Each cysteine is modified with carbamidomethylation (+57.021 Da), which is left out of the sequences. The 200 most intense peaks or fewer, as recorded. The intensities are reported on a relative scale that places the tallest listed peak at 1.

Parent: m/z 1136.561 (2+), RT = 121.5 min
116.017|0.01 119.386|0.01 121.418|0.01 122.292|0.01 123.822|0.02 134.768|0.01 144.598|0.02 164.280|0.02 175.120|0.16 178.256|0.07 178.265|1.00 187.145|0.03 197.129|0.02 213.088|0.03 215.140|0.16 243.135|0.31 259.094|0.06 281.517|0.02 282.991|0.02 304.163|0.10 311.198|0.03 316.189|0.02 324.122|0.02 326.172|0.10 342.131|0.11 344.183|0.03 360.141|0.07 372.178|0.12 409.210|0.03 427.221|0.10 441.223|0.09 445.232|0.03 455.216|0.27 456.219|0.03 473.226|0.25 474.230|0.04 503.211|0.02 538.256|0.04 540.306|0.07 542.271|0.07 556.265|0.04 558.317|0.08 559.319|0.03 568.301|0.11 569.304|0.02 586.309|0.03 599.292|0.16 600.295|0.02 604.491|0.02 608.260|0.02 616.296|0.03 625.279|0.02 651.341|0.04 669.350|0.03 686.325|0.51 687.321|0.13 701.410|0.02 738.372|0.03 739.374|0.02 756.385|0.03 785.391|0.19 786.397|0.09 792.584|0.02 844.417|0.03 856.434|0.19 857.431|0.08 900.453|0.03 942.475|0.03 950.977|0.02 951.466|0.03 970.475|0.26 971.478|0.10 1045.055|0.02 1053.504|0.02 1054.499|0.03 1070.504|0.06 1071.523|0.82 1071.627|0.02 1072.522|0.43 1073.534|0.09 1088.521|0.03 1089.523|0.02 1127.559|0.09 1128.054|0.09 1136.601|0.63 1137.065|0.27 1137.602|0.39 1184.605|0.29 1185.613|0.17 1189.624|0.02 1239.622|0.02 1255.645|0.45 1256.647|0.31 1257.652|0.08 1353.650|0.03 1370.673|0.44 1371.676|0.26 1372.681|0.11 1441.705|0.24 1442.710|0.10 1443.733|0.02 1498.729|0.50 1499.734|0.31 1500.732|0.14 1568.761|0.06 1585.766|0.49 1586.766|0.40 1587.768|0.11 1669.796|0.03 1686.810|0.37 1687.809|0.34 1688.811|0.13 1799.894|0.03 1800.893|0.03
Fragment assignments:
175.120 → y1+
215.140 → a2+
243.135 → b2+
259.094 → int(EE)
304.163 → y2+
316.189 → int(TLT)
342.131 → int(EET-H2O)
344.183 → a3+
360.141 → int(EET)
372.178 → b3+
441.223 → y3+
445.232 → a4+
455.216 → b4-H2O+
456.219 → b4-H2O+ iso1
473.226 → b4+
474.230 → b4+ iso1
542.271 → y4+
558.317 → a5+
559.319 → a5+ iso1
568.301 → b5-H2O+
569.304 → b5-H2O+ iso1
586.309 → b5+
599.292 → y5+
600.295 → y5+ iso1
669.350 → b6-H2O+
686.325 → y6+
756.385 → b7-H2O+
785.391 → y7+
786.397 → y7+ iso1
856.434 → y8+
857.431 → y8+ iso1
900.453 → y18++
950.977 → y19++
970.475 → y9+
971.478 → y9+ iso1
1053.504 → y10-H2O+
1054.499 → y10-NH3+
1070.504 → b11-H2O+
1071.523 → y10+
1072.522 → y10+ iso1
1073.534 → y10+ iso2
1088.521 → b11+
1089.523 → b11+ iso1
1127.559 → prec-H2O++
1128.054 → prec-H2O++ iso1
1184.605 → y11+
1185.613 → y11+ iso1
1255.645 → y12+
1256.647 → y12+ iso1
1257.652 → y12+ iso2
1353.650 → y13-NH3+
1370.673 → y13+
1371.676 → y13+ iso1
1372.681 → y13+ iso2
1441.705 → y14+
1442.710 → y14+ iso1
1498.729 → y15+
1499.734 → y15+ iso1
1500.732 → y15+ iso2
1585.766 → y16+
1586.766 → y16+ iso1
1587.768 → y16+ iso2
1669.796 → y17-NH3+
1686.810 → y17+
1687.809 → y17+ iso1
1688.811 → y17+ iso2
1799.894 → y18+
1800.893 → y18+ iso1
First choice: LEETLTSGADAITNAVSGTHER
Chance of being right: 0.99
PTMs: none | Molecular formula: C93H154N28O38 | Calculated mass: 2271.0979 Da | Explained intensity: 75% | Protein's organism: Rhizobium etli | Neutral mass: 2271.107 Da | Residues whose order the peaks leave open: L1-E2

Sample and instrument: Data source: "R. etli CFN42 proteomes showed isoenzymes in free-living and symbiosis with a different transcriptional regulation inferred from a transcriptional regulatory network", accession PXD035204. Species: Rhizobium etli CFN 42. Protease: trypsin. How were the spectra acquired? On LTQ, using HCD.